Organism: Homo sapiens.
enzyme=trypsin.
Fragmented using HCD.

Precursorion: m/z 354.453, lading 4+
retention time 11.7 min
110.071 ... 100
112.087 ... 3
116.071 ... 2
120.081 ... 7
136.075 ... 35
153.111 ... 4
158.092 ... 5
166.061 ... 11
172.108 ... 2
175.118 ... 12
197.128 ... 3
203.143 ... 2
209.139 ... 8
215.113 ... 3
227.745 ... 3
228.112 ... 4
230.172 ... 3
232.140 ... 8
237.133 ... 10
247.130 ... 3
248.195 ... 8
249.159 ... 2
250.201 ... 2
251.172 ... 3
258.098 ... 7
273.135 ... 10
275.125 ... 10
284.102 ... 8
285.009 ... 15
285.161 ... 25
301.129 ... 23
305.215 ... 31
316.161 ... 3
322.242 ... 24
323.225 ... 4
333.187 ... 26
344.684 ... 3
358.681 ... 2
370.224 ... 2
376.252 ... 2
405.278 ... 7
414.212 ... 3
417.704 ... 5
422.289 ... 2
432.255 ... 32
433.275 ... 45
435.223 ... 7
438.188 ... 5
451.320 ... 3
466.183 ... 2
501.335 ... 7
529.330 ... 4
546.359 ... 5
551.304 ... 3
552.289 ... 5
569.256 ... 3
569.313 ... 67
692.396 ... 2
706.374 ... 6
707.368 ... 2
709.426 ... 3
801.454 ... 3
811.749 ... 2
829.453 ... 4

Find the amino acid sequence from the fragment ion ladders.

For the precursor at m/z 354.453 in charge state 4+, the neutral mass is 1413.783 Da.

y series read C-terminus first; origin at water plus a proton (19.018):
y1 175.118: +156.100 = R
y2 232.140: +57.022 = G
y3 333.187: +101.047 = T
y4 432.255: +99.068 = V
y5 569.313: +137.058 = H
y6 706.374: +137.061 = H
From the final y ion to the whole peptide (MH+): 708.42 = a gap that this step does not resolve

b series (read from the N-terminus; start 1.007, a proton):
b1 433.275: +432.268 = Q with the terminal +304.21
b2 546.359: +113.084 = L/I
b3 709.426: +163.067 = Y

The peptide assignment is [+304.2071]-QIYHHVTGR, for which the calculated mass is 1413.780 Da. These steps cannot tell L from I.

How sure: 0.99
Fragment ions: 110.07 immonium H | 112.09 immonium R-NH3 | 136.08 immonium Y | 158.09 y1-NH3 | 175.12 y1 | 209.14 internal HV-CO | 215.11 y2-NH3 | 232.14 y2 | 237.13 internal HV | 247.13 internal HH-CO | 273.14 internal YH-CO | 275.13 internal HH | 285.16 y5++ | 301.13 internal YH | 305.22 cleaved tag | 316.16 y3-NH3 | 333.19 y3 | 344.68 y6-H2O++ | 405.28 a1 | 414.21 internal IYH | 432.26 y4 | 433.28 b1 | 435.22 y7++ | 438.19 internal YHH | 529.33 b2-NH3 | 546.36 b2 | 551.30 y5-H2O | 552.29 y5-NH3 | 569.31 y5 | 692.40 b3-NH3 | 706.37 y6 | 709.43 b3 | 829.45 b4-NH3